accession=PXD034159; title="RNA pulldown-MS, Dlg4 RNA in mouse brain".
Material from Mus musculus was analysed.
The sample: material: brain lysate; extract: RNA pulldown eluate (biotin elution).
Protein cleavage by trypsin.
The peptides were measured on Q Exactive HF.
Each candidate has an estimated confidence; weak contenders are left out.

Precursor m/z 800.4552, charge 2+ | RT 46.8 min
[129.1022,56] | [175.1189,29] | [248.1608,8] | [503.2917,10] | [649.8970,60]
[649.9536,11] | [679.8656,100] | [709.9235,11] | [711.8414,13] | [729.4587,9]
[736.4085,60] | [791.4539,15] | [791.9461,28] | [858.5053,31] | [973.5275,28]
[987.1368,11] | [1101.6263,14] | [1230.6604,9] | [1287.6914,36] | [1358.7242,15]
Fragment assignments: y1 +R 175.12; y4 +SQI 503.29; y6 +LL 729.46; y7 +E 858.51; y8 +D 973.53; y9 +K 1101.63; y10 +E 1230.66; y11 +G 1287.69; y12 +A 1358.72; y12^2 679.87; y13^2 +L 736.41; precursor-H2O^2 791.45; precursor-NH3^2 791.95
Proposed peptide: KLAGEKDELLSQIR - 0.99
PTMs: none
Theoretical neutral mass: 1598.8992 Da
Share of listed intensity explained: 70%
Bonds covered: 10 of 13
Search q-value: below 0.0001
Protein's organism: Mus musculus